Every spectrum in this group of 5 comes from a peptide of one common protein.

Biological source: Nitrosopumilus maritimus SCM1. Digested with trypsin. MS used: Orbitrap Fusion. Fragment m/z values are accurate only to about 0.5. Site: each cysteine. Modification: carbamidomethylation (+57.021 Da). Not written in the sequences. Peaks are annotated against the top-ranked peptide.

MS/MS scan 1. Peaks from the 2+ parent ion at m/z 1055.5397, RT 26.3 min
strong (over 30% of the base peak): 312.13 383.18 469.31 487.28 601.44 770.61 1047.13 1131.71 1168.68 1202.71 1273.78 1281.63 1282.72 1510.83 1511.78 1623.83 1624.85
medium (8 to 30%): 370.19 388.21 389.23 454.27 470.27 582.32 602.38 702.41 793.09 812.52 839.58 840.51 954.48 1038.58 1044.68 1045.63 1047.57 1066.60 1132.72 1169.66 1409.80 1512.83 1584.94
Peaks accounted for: [(601.44, "y5+"), (702.41, "y6+ +T"), (839.58, "y7+ +H"), (954.48, "y8+ +D"), (1168.68, "y10+ +DV"), (1281.63, "y11+ +L"), (1409.80, "y12+ +Q"), (1510.83, "y13+ +T"), (1623.83, "y14+ +I"), (388.21, "b4+"), (487.28, "b5+ +V"), (370.19, "b4-H2O+"), (469.31, "b5-H2O+"), (582.32, "b6-H2O+"), (812.52, "b8-NH3+ or y14++"), (602.38, "y5+ isotope"), (840.51, "y7+ isotope"), (1169.66, "y10+ isotope"), (1282.72, "y11+ isotope"), (1511.78, "y13+ isotope")]
Possible identities:
  ATQSVITQLDVDHTPDEIK: 99%

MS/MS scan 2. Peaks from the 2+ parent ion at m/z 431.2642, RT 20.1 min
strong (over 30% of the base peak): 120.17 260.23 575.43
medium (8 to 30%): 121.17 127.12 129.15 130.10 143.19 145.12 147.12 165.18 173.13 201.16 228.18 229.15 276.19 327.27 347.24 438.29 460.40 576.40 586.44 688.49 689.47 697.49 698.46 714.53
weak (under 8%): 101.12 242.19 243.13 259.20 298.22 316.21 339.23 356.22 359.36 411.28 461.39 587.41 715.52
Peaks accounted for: [(147.12, "y1+ +K"), (260.23, "y2+ +L"), (359.36, "y3+ +V"), (586.44, "y5+ +NL"), (714.53, "y6+ +Q"), (276.19, "b2+ +FQ"), (129.15, "y1-H2O+"), (242.19, "y2-H2O+"), (259.20, "b2-NH3+"), (697.49, "b6-H2O+ or y6-NH3+"), (587.41, "y5+ isotope")]
Possible identities:
  FQNLVLK: 99%

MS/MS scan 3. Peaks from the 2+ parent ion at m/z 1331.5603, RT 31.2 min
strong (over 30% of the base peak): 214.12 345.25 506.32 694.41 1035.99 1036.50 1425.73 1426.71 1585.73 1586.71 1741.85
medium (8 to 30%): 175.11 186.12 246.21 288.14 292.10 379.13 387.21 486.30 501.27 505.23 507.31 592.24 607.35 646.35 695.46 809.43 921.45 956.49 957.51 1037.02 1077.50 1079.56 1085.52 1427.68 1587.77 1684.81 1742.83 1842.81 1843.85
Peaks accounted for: [(175.11, "y1+ +R"), (246.21, "y2+ +A"), (506.32, "y4+ +PY"), (607.35, "y5+ +T"), (694.41, "y6+ +S"), (809.43, "y7+ +D"), (956.49, "y8+ +F"), (1085.52, "y9+ +E"), (1425.73, "y12+ +PNE"), (1585.73, "y13+ +C"), (1684.81, "y14+ +V"), (1741.85, "y15+ +G"), (1842.81, "y16+ +T"), (1035.99, "y18++ +PM"), (1079.56, "y19++ +S"), (214.12, "b2+ +NV"), (345.25, "b3+ +M"), (505.23, "b4+ +C"), (592.24, "b5+ +S"), (921.45, "b8+ +PMT"), (1077.50, "b10+ +GV"), (186.12, "a2+"), (507.31, "y4+ isotope"), (695.46, "y6+ isotope"), (957.51, "y8+ isotope"), (1426.71, "y12+ isotope"), (1586.71, "y13+ isotope"), (1742.83, "y15+ isotope"), (1843.85, "y16+ isotope")]
Possible identities:
  NVMCSPMTGVCPNEEFDSTPYAR: 99%

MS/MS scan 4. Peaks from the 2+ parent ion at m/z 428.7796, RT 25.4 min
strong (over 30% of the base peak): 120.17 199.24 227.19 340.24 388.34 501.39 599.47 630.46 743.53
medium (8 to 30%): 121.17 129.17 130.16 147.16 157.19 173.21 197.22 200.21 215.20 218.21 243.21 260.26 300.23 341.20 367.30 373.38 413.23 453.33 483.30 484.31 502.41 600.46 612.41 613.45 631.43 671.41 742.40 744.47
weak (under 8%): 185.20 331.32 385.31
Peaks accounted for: [(147.16, "y1+ +K"), (218.21, "y2+ +A"), (331.32, "y3+ +L"), (388.34, "y4+ +G"), (501.39, "y5+ +I"), (630.46, "y6+ +E"), (743.53, "y7+ +L"), (227.19, "b2+ +LL"), (129.17, "y1-H2O+"), (612.41, "y6-H2O+"), (199.24, "a2+"), (502.41, "y5+ isotope"), (631.43, "y6+ isotope"), (744.47, "y7+ isotope")]
Possible identities:
  LLEIGLAK: 95%

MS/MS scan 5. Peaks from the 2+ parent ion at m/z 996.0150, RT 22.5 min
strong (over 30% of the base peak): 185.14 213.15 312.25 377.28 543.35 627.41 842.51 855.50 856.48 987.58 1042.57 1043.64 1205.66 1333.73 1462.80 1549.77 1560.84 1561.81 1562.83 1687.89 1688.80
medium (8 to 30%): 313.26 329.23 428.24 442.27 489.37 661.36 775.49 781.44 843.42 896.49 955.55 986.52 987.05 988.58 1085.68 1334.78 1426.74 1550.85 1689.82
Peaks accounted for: [(377.28, "y3+ +TTR"), (627.41, "y5+ +HI"), (842.51, "y8+ +GSA"), (955.55, "y9+ +I"), (1042.57, "y10+ +S"), (1205.66, "y11+ +Y"), (1333.73, "y12+ +Q"), (1462.80, "y13+ +E"), (1549.77, "y14+ +S"), (775.49, "y14++"), (329.23, "b3+ +LSQ"), (442.27, "b4+ +L"), (312.25, "b3-NH3+"), (987.05, "p-H2O++"), (843.42, "y8+ isotope"), (1043.64, "y10+ isotope"), (1334.78, "y12+ isotope"), (1550.85, "y14+ isotope")]
Possible identities:
  LSQLSEQYSIGSAHITTR: 99%

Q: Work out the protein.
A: Sulfite reductase (Ferredoxin) (Nmar_0679, A9A486).

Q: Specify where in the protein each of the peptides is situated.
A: LSQLSEQYSIGSAHITTR (84-101), NVMCSPMTGVCPNEEFDSTPYAR (138-160), FQNLVLK (278-284), ATQSVITQLDVDHTPDEIK (291-309), LLEIGLAK (400-407).

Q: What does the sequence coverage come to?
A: 12% (75 of 602 residues).